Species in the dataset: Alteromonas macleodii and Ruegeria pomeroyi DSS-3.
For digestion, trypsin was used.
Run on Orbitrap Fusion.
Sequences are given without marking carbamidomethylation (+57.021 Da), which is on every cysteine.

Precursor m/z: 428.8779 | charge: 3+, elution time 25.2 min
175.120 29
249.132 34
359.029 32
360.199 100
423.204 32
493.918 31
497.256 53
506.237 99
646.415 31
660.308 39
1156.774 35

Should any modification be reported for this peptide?
No reportable modification.

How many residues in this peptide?
Number of residues: 11.

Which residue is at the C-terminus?
R, arginine.

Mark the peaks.
175.120,y1 +R
360.199,y3 +GQ
497.256,y4 +H
249.132,y4(2+)
506.237,b4
660.308,b6 +PG
423.204,prec-NH3(3+)

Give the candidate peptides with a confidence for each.
REYGPGQHGQR
Assignment confidence: near certain